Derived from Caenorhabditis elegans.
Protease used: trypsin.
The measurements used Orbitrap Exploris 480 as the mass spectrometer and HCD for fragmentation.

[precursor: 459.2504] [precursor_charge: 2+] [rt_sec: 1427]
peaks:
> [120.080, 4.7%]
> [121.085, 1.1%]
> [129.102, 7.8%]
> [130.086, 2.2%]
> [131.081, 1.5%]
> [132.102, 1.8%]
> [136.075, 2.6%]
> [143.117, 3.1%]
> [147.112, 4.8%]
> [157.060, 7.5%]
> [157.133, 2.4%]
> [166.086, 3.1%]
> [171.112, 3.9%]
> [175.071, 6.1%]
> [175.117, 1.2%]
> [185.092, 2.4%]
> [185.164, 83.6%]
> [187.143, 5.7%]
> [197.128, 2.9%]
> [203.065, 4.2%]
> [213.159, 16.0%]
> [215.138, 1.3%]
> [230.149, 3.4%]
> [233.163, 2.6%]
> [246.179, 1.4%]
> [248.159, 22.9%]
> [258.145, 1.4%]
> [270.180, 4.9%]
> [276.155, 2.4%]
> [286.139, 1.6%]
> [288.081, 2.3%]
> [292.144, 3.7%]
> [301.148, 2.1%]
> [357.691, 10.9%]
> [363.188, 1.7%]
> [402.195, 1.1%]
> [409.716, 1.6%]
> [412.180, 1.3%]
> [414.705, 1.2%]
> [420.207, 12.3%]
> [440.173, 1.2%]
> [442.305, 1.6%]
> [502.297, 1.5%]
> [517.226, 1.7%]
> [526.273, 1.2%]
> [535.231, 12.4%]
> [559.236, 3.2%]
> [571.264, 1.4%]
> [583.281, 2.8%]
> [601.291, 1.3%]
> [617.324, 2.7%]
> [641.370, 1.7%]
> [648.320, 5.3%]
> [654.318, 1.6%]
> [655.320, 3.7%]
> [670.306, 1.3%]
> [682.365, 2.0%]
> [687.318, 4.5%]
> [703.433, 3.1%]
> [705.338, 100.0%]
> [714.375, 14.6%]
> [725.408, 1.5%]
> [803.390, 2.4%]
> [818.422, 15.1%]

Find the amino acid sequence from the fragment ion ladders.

For the precursor at m/z 459.2504 in charge state 2+, the neutral mass is 916.486 Da.

Take water plus a proton (19.018) as the start and read the y series from the C-terminus:
y1 147.112: +128.094 = K
y2 248.159: +101.047 = T
y3 363.188: +115.029 = D
y4 420.207: +57.019 = G
y5 535.231: +115.024 = D
y6 648.320: +113.089 = L/I
y7 705.338: +57.018 = G
y8 818.422: +113.084 = L/I
The gap from the last y ion to the whole peptide (MH+) is 99.07, which corresponds to V

The b ions, taken from the N-terminus, build up from a proton (1.007):
b2 213.159: +212.152 = a gap, perhaps L/I + V
b3 270.180: +57.021 = G

Sequence matched: VIGLDGDTK (theoretical mass 916.487 Da). Telling L from I takes more than these masses.

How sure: 99%
Interpreted peaks:
y1	147.112
y2	248.159
y3	363.188
y4	420.207
y5	535.231
y6	648.320
y7	705.338
y8	818.422
y8^2	409.716
b2	213.159
b3	270.180
y1-H2O	129.102
y1-NH3	130.086
y2-H2O	230.149
y4-H2O	402.195
y5-H2O	517.226
a2	185.164
internal-IG-CO	143.117
internal-IG	171.112
internal-GLD	286.139
internal-DGD	288.081